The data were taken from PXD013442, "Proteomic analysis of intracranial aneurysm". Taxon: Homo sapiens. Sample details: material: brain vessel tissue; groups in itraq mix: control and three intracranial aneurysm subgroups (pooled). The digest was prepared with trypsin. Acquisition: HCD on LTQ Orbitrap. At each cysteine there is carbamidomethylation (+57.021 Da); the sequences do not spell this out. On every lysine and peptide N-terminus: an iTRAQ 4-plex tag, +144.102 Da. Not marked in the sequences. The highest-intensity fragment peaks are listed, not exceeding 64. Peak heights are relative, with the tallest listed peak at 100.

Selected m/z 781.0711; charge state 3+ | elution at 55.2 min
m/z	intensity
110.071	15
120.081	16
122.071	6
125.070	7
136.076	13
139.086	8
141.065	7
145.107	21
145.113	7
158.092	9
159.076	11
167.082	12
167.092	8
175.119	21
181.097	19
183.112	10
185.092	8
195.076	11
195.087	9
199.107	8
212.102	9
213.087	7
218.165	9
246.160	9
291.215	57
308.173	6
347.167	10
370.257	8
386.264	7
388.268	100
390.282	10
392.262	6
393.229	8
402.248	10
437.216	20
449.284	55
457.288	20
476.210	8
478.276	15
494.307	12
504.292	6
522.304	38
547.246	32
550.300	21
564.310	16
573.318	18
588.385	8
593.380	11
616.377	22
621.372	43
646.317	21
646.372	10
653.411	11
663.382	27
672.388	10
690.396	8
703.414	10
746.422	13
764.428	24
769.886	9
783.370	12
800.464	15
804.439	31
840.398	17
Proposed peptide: TFPTVNPTTGEVIGHVAEGDR
Conf.: confident
Mods: only the fixed ones; Error: +3.5 ppm; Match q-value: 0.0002; Protein match: Aldehyde dehydrogenase X, mitochondrial (ALDH1B1, P30837); Protein positions: 53-73; Measured neutral mass: 2340.191 Da
What each peak is:
110.071	15	immonium H
120.081	16	immonium F
122.071	6	unknown
125.070	7	unknown
136.076	13	unknown
139.086	8	unknown
141.065	7	unknown
145.107	21	unknown
145.113	7	unknown
158.092	9	y1-NH3
159.076	11	unknown
167.082	12	unknown
167.092	8	unknown
175.119	21	y1
181.097	19	unknown
183.112	10	unknown
185.092	8	unknown
195.076	11	unknown
195.087	9	unknown
199.107	8	unknown
212.102	9	unknown
213.087	7	unknown
218.165	9	a1
246.160	9	b1
291.215	57	unknown
308.173	6	internal IGH
347.167	10	y3
370.257	8	unknown
386.264	7	unknown
388.268	100	unknown
390.282	10	unknown
392.262	6	unknown
393.229	8	b2
402.248	10	unknown
437.216	20	internal HVAE
449.284	55	unknown
457.288	20	unknown
476.210	8	y4
478.276	15	unknown
494.307	12	unknown
504.292	6	unknown
522.304	38	unknown
547.246	32	y5
550.300	21	unknown
564.310	16	unknown
573.318	18	b4-H2O
588.385	8	unknown
593.380	11	unknown
616.377	22	unknown
621.372	43	unknown
646.317	21	y6
646.372	10	unknown
653.411	11	unknown
663.382	27	unknown
672.388	10	b5-H2O
690.396	8	b5
703.414	10	unknown
746.422	13	unknown
764.428	24	unknown
769.886	9	unknown
783.370	12	y7
800.464	15	unknown
804.439	31	b6
840.398	17	y8